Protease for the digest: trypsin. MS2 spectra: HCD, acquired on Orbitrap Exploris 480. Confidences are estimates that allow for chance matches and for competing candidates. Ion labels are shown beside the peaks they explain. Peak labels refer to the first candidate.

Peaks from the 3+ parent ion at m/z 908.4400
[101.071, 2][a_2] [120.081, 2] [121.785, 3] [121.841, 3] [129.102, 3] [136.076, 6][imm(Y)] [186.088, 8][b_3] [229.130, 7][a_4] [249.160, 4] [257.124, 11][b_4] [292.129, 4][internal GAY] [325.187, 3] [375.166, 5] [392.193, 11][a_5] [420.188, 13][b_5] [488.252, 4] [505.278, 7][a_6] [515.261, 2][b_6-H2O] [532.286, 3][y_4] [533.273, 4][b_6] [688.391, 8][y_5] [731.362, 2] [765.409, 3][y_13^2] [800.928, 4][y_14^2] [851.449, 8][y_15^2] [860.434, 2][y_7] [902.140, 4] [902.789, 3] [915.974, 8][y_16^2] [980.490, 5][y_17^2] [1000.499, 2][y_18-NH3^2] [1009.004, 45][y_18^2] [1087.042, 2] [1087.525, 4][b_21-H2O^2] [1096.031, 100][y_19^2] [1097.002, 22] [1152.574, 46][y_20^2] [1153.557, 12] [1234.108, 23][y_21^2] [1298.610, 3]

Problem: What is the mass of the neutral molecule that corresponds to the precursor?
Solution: In daltons, 2722.298, from (m/z − 1.00728) × 3.

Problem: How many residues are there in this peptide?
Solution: It has 25 residues.

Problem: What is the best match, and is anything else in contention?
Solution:
#1 GAGAYIC[Propionamide]GEETALLNSLEGDRPYPR, probability 0.90

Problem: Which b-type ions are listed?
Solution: b3, b4, b5 and b6.